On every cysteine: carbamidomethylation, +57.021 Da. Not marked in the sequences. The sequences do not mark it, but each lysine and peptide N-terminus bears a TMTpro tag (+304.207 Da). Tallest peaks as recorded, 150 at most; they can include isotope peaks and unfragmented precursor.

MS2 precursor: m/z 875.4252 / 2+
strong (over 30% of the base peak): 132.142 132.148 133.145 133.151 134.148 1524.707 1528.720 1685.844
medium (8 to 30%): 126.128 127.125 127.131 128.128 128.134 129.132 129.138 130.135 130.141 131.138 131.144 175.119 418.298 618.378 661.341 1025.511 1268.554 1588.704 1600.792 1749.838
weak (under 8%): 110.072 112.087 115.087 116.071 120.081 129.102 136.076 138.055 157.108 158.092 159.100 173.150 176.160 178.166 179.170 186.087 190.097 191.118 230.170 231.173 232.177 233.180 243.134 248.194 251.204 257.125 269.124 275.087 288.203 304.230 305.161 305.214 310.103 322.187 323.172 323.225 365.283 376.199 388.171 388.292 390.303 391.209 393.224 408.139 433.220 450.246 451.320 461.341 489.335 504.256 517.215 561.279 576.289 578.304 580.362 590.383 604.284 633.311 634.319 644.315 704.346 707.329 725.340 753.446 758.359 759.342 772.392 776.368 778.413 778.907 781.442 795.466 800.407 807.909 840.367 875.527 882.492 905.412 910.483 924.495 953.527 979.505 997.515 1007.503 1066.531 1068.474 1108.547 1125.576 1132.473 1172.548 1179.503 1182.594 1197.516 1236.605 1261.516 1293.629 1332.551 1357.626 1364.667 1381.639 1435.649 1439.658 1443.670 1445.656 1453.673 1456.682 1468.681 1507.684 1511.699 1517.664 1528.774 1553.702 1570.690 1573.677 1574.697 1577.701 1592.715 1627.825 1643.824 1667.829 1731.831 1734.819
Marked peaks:
* 112.087 = Imm-R-NH3
* 120.081 = Imm-F
* 126.128 = tag reporter
* 127.125 = tag reporter
* 127.131 = tag reporter
* 128.128 = tag reporter
* 128.134 = tag reporter
* 129.132 = tag reporter
* 129.138 = tag reporter
* 130.135 = tag reporter
* 130.141 = tag reporter
* 131.138 = tag reporter
* 131.144 = tag reporter
* 132.142 = tag reporter
* 132.148 = tag reporter
* 133.145 = tag reporter
* 133.151 = tag reporter
* 134.148 = tag reporter
* 136.076 = Imm-Y
* 157.108 = y1-H2O
* 158.092 = y1-NH3
* 175.119 = y1
* 257.125 = int QGA
* 305.161 = y2-NH3
* 305.214 = whole tag
* 322.187 = y2
* 376.199 = y3-NH3
* 390.303 = a1
* 393.224 = y3
* 408.139 = int YED
* 418.298 = b1
* 433.220 = y4-NH3
* 450.246 = y4
* 461.341 = a2
* 489.335 = b2
* 561.279 = y5-NH3
* 578.304 = y5
* 590.383 = a3
* 618.378 = b3
* 661.341 = y6-CH4SO
* 725.340 = y6
* 753.446 = a4
* 776.368 = y7-CH4SO
* 781.442 = b4
* 840.367 = y7
* 882.492 = a5
* 905.412 = y8-CH4SO
* 910.483 = b5
* 997.515 = a6
* 1007.503 = b6-H2O
* 1025.511 = b6
* 1068.474 = y9-CH4SO
* 1108.547 = b7-CH4SO
* 1132.473 = y9
* 1172.548 = b7
* 1197.516 = y10-CH4SO
* 1236.605 = b8-CH4SO
* 1261.516 = y10
* 1268.554 = y11-CH4SO
* 1293.629 = b9-CH4SO
* 1332.551 = y11
* 1357.626 = b9
* 1364.667 = b10-CH4SO
* 1749.838 = parent
Candidate: LAEYEDM[Oxidation]QGAFR (very strong, 99%)
Modified residues: oxidation on M7
Molecular formula: C70[13C]7H117N17[15N]2O25S
Calculated monoisotopic mass: 1748.8364 Da
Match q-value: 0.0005
Protein: Bis(5'-nucleosyl)-tetraphosphatase [asymmetrical] (NUDT2, A0A9F5MZH5)
Organism: Python bivittatus
Measured neutral mass: 1748.836 Da
Order not fixed by the main ion series: none

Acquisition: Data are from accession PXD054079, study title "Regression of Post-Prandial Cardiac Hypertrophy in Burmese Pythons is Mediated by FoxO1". Sample organism: Python bivittatus. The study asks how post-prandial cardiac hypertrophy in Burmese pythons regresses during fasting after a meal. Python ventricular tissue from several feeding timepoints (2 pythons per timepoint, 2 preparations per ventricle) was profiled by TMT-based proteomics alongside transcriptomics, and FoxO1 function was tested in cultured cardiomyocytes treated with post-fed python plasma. The sample: material: heart ventricle tissue; mixed: pooled feeding timepoints (TMT multiplex). The enzyme used for digestion was trypsin. Instrument: Q Exactive HF-X. Fragment peaks have been charge-reduced to 1+ wherever their charge could be determined.